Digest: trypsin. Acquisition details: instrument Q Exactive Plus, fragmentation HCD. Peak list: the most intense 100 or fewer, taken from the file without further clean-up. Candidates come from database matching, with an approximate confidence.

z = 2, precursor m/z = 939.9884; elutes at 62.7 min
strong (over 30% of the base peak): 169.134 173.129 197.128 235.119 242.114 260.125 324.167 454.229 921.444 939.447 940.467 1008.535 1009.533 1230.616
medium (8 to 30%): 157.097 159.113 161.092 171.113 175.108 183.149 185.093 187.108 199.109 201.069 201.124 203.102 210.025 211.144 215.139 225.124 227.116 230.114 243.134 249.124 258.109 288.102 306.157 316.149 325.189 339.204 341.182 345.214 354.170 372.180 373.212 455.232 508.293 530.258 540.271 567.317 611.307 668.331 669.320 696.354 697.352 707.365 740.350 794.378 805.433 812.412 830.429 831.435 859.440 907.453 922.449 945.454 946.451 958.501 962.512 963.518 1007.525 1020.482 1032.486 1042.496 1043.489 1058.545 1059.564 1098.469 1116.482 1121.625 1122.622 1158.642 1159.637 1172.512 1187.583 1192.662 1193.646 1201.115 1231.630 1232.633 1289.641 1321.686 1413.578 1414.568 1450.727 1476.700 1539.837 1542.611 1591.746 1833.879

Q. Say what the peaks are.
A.
a2	159.113
b2	187.108
b3	316.149
b5-18	540.271
b6-18	669.320
b7-18	740.350
y8	812.412
y10	1008.535
y10 iso1	1009.533
y11	1121.625
y11 iso1	1122.622
y12	1192.662
y13	1321.686
y14	1450.727

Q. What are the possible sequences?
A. SVELEEALPVTTAEGMAK(+4.03)
Estimated confidence: 0.99